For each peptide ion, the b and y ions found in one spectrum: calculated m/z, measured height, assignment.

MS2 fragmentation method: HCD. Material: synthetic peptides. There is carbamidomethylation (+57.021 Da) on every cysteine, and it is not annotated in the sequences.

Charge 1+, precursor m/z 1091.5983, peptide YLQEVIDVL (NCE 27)
960.504,210 (b8)
861.435,550 (b7)
815.451,40 (y7)
746.408,310 (b6)
633.324,1000 (b5)
534.256,920 (b4)
405.213,430 (b3)
277.155,140 (b2)
231.170,20 (y2)

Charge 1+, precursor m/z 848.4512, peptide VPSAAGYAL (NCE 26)
749.383,450 (y8)
717.357,970 (b8)
652.330,50 (y7)
646.320,1000 (b7)
565.298,90 (y6)
494.261,70 (y5)
483.256,350 (b6)
426.235,580 (b5)
423.224,20 (y4)
355.198,200 (b4)
284.160,30 (b3)
203.139,40 (y2)
197.128,90 (b2)

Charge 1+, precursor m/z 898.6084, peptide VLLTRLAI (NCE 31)
767.514,360 (b7)
696.477,220 (b6)
583.393,1000 (b5)
573.372,200 (y5)
427.292,240 (b4)
326.244,300 (b3)
213.160,420 (b2)

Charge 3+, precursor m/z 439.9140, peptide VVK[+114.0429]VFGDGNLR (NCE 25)
877.453,210 (y8)
778.384,640 (y7)
687.419,50 (b5)
631.316,1000 (y6)
609.833,250 (y10++)
574.294,350 (y5)
560.299,920 (y9++)
540.350,170 (b4)
459.267,500 (y4)
441.282,160 (b3)
430.237,20 (b7++)
402.246,90 (y3)
389.696,140 (y7++)
316.162,20 (y6++)
288.203,70 (y2)
287.651,40 (y5++)
221.145,30 (b3++)
199.144,280 (b2)
175.119,60 (y1)

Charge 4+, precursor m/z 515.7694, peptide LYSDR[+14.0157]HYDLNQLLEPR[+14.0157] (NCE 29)
1291.607,20 (b10)
1177.564,10 (b9)
1064.480,40 (b8)
949.453,20 (b7)
786.389,40 (b6)
766.878,90 (b12++)
710.336,790 (b11++)
646.307,730 (b10++)
641.398,130 (y5)
589.285,180 (b9++)
532.743,210 (b8++)
528.314,1000 (y4)
475.230,10 (b7++)
473.893,20 (b11+++)
431.207,120 (b10+++)
415.230,310 (y3)
286.187,740 (y2)
277.155,40 (b2)
264.661,30 (y4++)
189.135,80 (y1)

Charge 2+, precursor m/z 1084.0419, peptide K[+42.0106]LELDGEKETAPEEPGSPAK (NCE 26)
1611.775,50 (b14)
1526.733,40 (y15)
1340.669,20 (y13)
1256.637,60 (b11)
1212.574,30 (y12)
1185.600,10 (b10)
1084.552,1000 (b9)
1083.532,100 (y11)
982.484,20 (y10)
911.447,80 (y9)
827.415,10 (b7)
641.350,30 (b5)
556.309,120 (y6)
413.239,30 (b3)
315.203,50 (y3)
284.197,10 (b2)

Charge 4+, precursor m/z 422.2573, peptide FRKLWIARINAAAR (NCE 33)
731.435,50 (b5)
685.414,20 (b11++)
649.896,30 (b10++)
627.875,30 (y11++)
615.357,80 (y6)
571.333,380 (y10++)
536.332,20 (b8++)
513.651,30 (y13+++)
502.273,70 (y5)
478.293,1000 (y9++)
432.272,180 (b3)
422.763,840 (b6++)
421.751,920 (y8++)
388.230,60 (y4)
366.221,70 (b5++)
357.891,10 (b8+++)
317.193,60 (y3)
304.177,50 (b2)
273.182,50 (b4++)
246.156,50 (y2)
216.640,10 (b3++)
175.119,270 (y1)